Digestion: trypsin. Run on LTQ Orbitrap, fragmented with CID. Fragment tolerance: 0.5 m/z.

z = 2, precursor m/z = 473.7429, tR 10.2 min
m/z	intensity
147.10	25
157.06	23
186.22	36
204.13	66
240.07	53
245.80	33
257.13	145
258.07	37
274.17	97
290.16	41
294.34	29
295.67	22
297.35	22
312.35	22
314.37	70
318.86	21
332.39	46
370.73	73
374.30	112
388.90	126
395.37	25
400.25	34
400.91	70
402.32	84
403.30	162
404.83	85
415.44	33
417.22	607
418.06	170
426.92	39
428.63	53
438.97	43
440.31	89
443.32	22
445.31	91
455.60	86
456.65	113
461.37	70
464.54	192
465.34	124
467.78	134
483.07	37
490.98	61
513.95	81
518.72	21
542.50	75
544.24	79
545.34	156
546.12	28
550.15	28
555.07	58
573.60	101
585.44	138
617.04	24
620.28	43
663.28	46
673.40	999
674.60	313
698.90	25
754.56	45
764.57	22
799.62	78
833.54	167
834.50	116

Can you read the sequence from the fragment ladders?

The precursor ion (m/z 473.7429, charge 2+) has a neutral mass of 945.471 Da.

y ladder, read from the C-terminal end, beginning with water plus a proton (19.018):
y1 147.10: +128.08 = K/Q
y2 204.13: +57.03 = G
y4 403.30: +199.17 = a gap that could be A + K/Q
y6 545.34: +142.04 = perhaps A + A
y 673.40: +128.06 = a gap that could be K/Q, or A + G
y 833.54: +160.14 = C(+57.02)
Gap from the last y ion to MH+: 112.94 = L/I

b-ion series, N-terminus onward, starting at 1.007 (a proton):
b2 274.17: +273.16 = a gap that could be C(+57.02) + L/I, or S + W
b 402.32: +128.15 = a gap that could be K/Q, or A + G
b 544.24: +141.92 = perhaps A + A

What the steps support is LC(cam)(128.15 Da)(141.92 Da)(199.17 Da)G(K/Q); they leave the rest open. Any L could be I.

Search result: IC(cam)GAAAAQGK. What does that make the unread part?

Gap 128.15 -> GA (128.059)
Gap 141.92 -> AA (142.074)
Gap 199.17 -> AQ (199.096)
Its calculated mass is 945.470 Da, and the precursor gives 945.471.

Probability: 99%
Peak assignments:
  147.10 y1
  186.22 y2-18
  204.13 y2
  257.13 b2-17
  274.17 b2
  374.30 a4
  402.32 b4
  403.30 y4
  417.22 y9^2
  445.31 a5
  544.24 b6
  545.34 y6
  673.40 y8
  674.60 y8 iso1
  833.54 y9
  834.50 y9 iso1